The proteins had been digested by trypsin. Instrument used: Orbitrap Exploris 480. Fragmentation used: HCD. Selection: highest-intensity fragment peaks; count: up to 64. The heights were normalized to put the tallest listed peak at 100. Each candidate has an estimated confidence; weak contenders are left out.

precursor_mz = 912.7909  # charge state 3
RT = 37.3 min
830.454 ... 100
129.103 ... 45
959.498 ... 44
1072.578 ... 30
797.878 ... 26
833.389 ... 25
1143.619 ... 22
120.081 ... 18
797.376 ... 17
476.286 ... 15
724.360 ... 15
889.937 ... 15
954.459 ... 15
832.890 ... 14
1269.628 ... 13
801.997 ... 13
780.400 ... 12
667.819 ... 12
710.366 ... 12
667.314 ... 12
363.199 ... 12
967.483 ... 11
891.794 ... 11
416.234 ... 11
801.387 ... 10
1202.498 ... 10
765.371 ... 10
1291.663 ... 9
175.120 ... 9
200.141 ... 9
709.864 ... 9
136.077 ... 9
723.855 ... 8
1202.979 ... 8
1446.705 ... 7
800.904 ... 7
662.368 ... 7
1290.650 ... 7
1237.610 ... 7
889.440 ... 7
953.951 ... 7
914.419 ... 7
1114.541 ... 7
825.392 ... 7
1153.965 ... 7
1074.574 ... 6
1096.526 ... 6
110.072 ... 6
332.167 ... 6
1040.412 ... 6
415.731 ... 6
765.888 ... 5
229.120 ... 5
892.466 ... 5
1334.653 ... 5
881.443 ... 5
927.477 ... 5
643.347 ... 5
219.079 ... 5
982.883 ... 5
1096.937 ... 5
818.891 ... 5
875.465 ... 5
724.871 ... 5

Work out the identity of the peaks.
175.120 -> y1; 363.199 -> y3; 476.286 -> y4; 662.368 -> y5; 830.454 -> y7; 415.731 -> y7 2+; 959.498 -> y8; 1072.578 -> y9; 1143.619 -> y10; 1290.650 -> y11; 200.141 -> b2; 643.347 -> b7; 780.400 -> b8; 927.477 -> b9; 667.314 -> b13 2+; 1446.705 -> b14; 723.855 -> b14 2+; 797.376 -> b15 2+; 832.890 -> b16 2+; 889.440 -> b17 2+; 953.951 -> b18 2+; 1096.526 -> b11-NH3; 219.079 -> int M[Oxidation]A; 229.120 -> int EV; 332.167 -> int LM[Oxidation]A; 110.072 -> imm(H); 120.081 -> imm(F); 136.077 -> imm(Y); 667.819 -> b13 2+ isotope; 797.878 -> b15 2+ isotope; 833.389 -> b16 2+ isotope; 954.459 -> b18 2+ isotope; 1291.663 -> y11 isotope

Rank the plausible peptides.
AKGGTEVHFGEYGLM[Oxidation]ALEPAWITSR (prob. 98%)

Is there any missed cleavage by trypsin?
1: after K2.

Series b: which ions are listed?
b2, b7, b8, b9, b13, b14, b15, b16, b17 and b18.